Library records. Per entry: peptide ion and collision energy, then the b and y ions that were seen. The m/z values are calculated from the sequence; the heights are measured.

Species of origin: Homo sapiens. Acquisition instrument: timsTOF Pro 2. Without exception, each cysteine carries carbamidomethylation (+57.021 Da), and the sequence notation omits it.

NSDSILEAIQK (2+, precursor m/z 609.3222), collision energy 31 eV
1103.594   83 [y10]
1071.532   98 [b10]
1016.562   245 [y9]
943.473   41 [b9]
901.535   193 [y8]
830.389   69 [b8]
814.503   441 [y7]
759.352   98 [b7]
701.419   999 [y6]
630.309   79 [b6]
588.335   247 [y5]
517.225   85 [b5]
459.293   101 [y4]
404.141   137 [b4]
388.255   314 [y3]
317.109   81 [b3]
275.171   125 [y2]

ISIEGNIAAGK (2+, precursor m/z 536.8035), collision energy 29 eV
959.516   672 [y10]
872.484   311 [y9]
798.436   161 [b8]
759.400   999 [y8]
727.398   208 [b7]
630.357   516 [y7]
614.314   153 [b6]
573.336   72 [y6]
459.293   164 [y5]
443.250   105 [b4]
346.208   144 [y4]
314.207   194 [b3]
275.171   266 [y3]

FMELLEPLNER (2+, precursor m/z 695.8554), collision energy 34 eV
1243.635   31 [y10]
1216.592   7 [b10]
1112.595   199 [y9]
983.552   178 [y8]
973.506   28 [b8]
870.468   513 [y7]
763.370   119 [b6]
757.384   760 [y6]
634.327   123 [b5]
628.341   999 [y5]
531.289   19 [y4]
521.243   251 [b4]
418.204   73 [y3]
408.159   551 [b3]
279.116   109 [b2]

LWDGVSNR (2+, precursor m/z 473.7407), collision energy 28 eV
833.390   461 [y7]
647.311   999 [y6]
571.287   122 [b5]
532.284   461 [y5]
475.262   255 [y4]
472.219   60 [b4]
415.198   142 [b3]
376.194   108 [y3]
300.171   151 [b2]

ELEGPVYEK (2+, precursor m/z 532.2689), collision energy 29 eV
934.488   167 [y8]
821.404   956 [y7]
788.383   100 [b7]
692.361   999 [y6]
635.340   411 [y5]
625.319   201 [b6]
538.287   201 [y4]
439.219   636 [y3]
372.177   177 [b3]
276.155   736 [y2]
243.134   196 [b2]

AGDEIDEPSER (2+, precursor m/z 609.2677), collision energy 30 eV
1146.491   120 [y10]
1089.469   48 [y9]
1043.416   52 [b10]
974.443   172 [y8]
914.374   44 [b9]
845.400   440 [y7]
827.342   139 [b8]
732.316   999 [y6]
730.289   326 [b7]
617.289   274 [y5]
601.246   222 [b6]
488.246   467 [y4]
486.219   386 [b5]
373.135   609 [b4]
304.162   147 [y2]
244.093   168 [b3]